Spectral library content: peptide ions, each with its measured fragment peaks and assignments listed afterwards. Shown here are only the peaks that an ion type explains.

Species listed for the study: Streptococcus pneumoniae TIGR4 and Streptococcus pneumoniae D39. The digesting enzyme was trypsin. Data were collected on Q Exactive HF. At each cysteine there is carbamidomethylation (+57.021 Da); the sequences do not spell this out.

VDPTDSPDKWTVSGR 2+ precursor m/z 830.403
314.135	336 [int DPT]
519.284	390 [y5]
705.364	443 [y6]
723.361	1000 [y13++]
833.469	340 [y7]
1045.540	866 [y9]
1132.570	440 [y10]
1247.595	229 [y11]
How sure: 99%

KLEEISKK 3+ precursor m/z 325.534
102.055	186 [imm(E)]
129.102	1000 [y1-H2O]
130.086	187 [y1-NH3]
147.113	266 [y1]
181.624	60 [y3++]
275.207	62 [y2]
344.230	70 [y3-H2O]
353.215	57 [b3-H2O]
354.197	120 [b3-NH3]
358.201	65 [y6-H2O++]
362.240	406 [y3]
371.229	66 [b3]
372.175	67 [int LEE]
475.319	62 [y4]
483.245	101 [b4-NH3]
733.406	61 [y6]
How sure: 99%

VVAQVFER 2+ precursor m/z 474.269
72.081	1000 [imm(V)]
101.071	122 [imm(Q)]
120.081	115 [imm(F)]
158.092	87 [y1-NH3]
175.119	450 [y1]
199.144	314 [b2]
299.172	96 [int VAQ]
451.229	138 [y3]
550.302	164 [y4]
749.392	350 [y6]
How sure: 99%

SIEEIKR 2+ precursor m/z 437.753
86.097	349 [imm(L/I)]
102.055	75 [imm(E)]
158.091	33 [y1-NH3]
173.129	1000 [a2]
175.120	307 [y1]
183.113	32 [b2-H2O]
201.124	301 [b2]
303.211	44 [y2]
328.688	101 [y5-H2O++]
416.294	85 [y3]
545.333	84 [y4]
674.373	186 [y5]
How sure: 99%

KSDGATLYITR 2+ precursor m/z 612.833
86.097	1000 [imm(L/I)]
175.119	548 [y1]
198.122	299 [b2-H2O]
216.133	493 [b2]
259.137	296 [y2-NH3]
552.312	281 [y4]
766.451	310 [y6]
894.517	684 [y8]
1009.517	428 [y9]
1096.562	607 [y10]
How sure: 99%